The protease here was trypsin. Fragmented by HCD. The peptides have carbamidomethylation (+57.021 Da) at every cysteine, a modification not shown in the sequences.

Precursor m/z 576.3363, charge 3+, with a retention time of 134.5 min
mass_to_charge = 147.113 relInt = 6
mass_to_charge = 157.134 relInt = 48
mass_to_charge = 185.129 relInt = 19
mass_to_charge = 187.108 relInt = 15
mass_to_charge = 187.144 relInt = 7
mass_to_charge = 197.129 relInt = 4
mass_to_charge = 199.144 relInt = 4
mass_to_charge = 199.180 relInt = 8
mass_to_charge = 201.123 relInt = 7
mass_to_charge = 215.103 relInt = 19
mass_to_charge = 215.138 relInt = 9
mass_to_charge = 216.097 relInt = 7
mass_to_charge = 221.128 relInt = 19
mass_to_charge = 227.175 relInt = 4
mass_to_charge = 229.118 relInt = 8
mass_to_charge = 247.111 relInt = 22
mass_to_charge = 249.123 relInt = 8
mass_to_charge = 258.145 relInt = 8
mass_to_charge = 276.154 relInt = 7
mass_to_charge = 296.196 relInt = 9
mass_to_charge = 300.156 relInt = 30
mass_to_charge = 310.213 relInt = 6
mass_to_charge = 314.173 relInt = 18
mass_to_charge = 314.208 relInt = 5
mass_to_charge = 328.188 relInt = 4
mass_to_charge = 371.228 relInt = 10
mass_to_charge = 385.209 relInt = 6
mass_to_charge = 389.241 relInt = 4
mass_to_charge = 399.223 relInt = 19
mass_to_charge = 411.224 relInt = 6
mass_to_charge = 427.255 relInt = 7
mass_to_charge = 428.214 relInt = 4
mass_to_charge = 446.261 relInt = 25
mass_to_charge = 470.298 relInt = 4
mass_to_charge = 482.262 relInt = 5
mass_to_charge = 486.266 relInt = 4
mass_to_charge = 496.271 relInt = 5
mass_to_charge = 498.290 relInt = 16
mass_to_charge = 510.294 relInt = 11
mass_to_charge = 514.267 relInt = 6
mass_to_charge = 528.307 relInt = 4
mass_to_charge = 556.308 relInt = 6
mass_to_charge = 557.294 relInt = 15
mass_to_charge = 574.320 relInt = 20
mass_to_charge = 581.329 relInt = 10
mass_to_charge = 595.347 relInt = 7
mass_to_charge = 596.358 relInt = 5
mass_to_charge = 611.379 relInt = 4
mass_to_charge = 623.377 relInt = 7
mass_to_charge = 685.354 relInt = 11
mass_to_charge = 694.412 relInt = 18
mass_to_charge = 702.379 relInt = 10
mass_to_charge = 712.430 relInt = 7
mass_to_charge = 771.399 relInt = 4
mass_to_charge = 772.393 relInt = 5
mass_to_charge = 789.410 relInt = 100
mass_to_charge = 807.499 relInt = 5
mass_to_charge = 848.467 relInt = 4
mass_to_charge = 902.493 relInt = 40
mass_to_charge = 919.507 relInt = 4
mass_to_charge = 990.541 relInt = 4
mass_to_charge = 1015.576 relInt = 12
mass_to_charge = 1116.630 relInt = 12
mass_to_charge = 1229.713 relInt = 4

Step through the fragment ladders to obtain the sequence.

A neutral mass of 1725.987 Da follows from the precursor at m/z 576.3363 with charge 3+.

y ladder from the C-terminus, baseline water + proton = 19.018:
y1 147.113: +128.095 = K
y2 276.154: +129.041 = E
y3 389.241: +113.087 = L/I
y4 446.261: +57.020 = G
y5 574.320: +128.059 = Q
y6 702.379: +128.059 = Q
y7 789.410: +87.031 = S
y8 902.493: +113.083 = L/I
y9 1015.576: +113.083 = L/I
y10 1116.630: +101.054 = T
y11 1229.713: +113.083 = L/I
Remaining mass between the last y ion and MH+: 497.28 = a gap of unknown composition

b ladder (N-terminus first), start = proton (1.007):
b2 185.129: +184.122 = a gap, perhaps A + L/I
b3 300.156: +115.027 = D
b4 399.223: +99.067 = V
b5 498.290: +99.067 = V
b6 611.379: +113.089 = L/I
b7 712.430: +101.051 = T

Combined: <gap 184.122>DVVLTLLSQQGLEK. These steps give only the mass of each gap. I and L are not distinguished.

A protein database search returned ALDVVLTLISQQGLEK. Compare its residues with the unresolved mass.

184.122: AL, 184.121 by calculation
Peptide mass: 1725.988 Da (calculated).

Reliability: secure, 99%
Fragment assignments:
  147.113 y1
  276.154 y2
  389.241 y3
  446.261 y4
  574.320 y5
  702.379 y6
  789.410 y7
  902.493 y8
  1015.576 y9
  1116.630 y10
  1229.713 y11
  185.129 b2
  300.156 b3
  399.223 b4
  498.290 b5
  611.379 b6
  712.430 b7
  258.145 y2-18
  371.228 y3-18
  556.308 y5-18
  557.294 y5-17
  685.354 y6-17
  771.399 y7-18
  772.393 y7-17
  694.412 b7-18
  807.499 b8-18
  157.134 a2
  470.298 a5
  187.108 int DV-28
  187.144 int LT-28
  197.129 int LT-18
  199.144 int VV
  199.180 int LI-28
  201.123 int IS
  215.103 int DV
  215.138 int LT
  216.097 int SQ
  227.175 int LI
  229.118 int LD
  296.196 int VLT-18
  314.173 int DVV
  314.208 int VLT
  328.188 int LDV
  427.255 int LDVV
  428.214 int QGLE